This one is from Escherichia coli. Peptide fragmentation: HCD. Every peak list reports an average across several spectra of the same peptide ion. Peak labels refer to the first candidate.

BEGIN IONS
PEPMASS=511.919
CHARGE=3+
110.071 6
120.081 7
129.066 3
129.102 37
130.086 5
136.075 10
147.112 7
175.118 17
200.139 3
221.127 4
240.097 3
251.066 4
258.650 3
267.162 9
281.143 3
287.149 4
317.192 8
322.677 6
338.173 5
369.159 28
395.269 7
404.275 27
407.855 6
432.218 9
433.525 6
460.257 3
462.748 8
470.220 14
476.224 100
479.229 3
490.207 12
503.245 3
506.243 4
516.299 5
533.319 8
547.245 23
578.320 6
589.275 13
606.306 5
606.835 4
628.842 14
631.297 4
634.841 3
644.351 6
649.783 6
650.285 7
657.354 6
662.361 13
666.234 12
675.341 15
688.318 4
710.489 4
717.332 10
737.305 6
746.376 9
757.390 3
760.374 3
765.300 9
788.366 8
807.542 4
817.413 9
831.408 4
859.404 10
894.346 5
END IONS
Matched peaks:
* 175.118 = y1 +R
* 317.192 = y3 +AA
* 432.218 = y4 +D
* 547.245 = y5 +D
* 675.341 = y6 +K
* 338.173 = y6(2+)
* 746.376 = y7 +A
* 817.413 = y8 +A
* 490.207 = b4
* 589.275 = b5 +V
* 717.332 = b6 +Q
* 788.366 = b7 +A
* 859.404 = b8 +A
* 760.374 = a7
* 831.408 = a8
* 506.243 = p-NH3(3+)
Ranked matches:
  MRSDVQAAKDDAAR	99%
Molecular formula: C60H104N22O23S
Calculated mass: 1532.7365 Da
Share of listed intensity explained: 26%
Bonds covered: 9 of 13
Protein match: Major outer membrane lipoprotein Lpp (lpp, P69776)
Location: 51-64
Stretches of unproven order: M1-D4